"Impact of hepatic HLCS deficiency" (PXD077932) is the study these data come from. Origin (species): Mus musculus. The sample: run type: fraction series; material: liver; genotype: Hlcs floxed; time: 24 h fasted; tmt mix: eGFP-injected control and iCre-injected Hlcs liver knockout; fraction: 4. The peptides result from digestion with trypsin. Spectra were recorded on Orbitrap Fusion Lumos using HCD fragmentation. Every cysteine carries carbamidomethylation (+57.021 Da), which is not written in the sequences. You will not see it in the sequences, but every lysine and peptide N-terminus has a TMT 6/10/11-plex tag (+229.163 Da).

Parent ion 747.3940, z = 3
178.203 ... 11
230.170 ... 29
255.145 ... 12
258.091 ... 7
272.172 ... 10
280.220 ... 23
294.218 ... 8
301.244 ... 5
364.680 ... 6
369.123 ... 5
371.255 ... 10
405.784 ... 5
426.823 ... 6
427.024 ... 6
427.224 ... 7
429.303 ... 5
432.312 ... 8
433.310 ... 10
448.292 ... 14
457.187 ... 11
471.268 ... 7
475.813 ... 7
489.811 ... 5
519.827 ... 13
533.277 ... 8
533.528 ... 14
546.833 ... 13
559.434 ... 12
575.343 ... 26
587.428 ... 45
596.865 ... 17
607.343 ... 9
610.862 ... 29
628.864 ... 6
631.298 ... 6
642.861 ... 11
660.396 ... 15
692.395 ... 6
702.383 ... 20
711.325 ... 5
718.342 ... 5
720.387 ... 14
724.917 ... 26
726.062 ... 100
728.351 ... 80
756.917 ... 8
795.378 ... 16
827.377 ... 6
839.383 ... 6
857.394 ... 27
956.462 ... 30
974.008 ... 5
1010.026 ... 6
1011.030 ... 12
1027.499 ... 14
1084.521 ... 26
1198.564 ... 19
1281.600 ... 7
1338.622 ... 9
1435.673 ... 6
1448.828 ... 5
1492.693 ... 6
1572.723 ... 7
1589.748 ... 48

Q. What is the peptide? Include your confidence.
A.
  KPGPGM[Oxidation]NGAVEPCAQPR, 0.99

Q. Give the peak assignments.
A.
726.062	parent-CH4SO^3
728.351	y(6)
1589.748	y(16)-CH4SO
587.428	b(1)
956.462	y(8)
230.170	intact tag
857.394	y(7)
1084.521	y(10)
1198.564	y(11)
795.378	y(16)-CH4SO^2
448.292	b(5)^2
1027.499	y(9)
559.434	a(1)
255.145	y(2)-NH3
642.861	b(9)^2
457.187	internal-PCAQ
371.255	b(3)^2
272.172	y(2)
607.343	b(8)^2
1338.622	y(13)-CH4SO
294.218	b(1)^2
756.917	b(11)^2
1281.600	y(12)-CH4SO
471.268	y(4)
827.377	y(16)^2
692.395	b(10)^2
1435.673	y(14)-CH4SO
1492.693	y(15)-CH4SO
631.298	y(5)
839.383	y(7)-H2O
364.680	y(6)^2
711.325	y(6)-NH3
1448.828	b(11)-CH4SO

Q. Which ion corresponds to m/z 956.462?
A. m/z: 956.462 | Ion: y(8) | Description: the last 8 residues (VEPCAQPR), charge 1+

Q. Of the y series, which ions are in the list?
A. y2, y4, y5, y6, y7, y8, y9, y10, y11 and y16.

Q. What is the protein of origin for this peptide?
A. Na(+)/H(+) exchange regulatory cofactor NHE-RF3 (Pdzk1, Q9JIL4), residues 118 to 134.

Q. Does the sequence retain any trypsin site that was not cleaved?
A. It has none.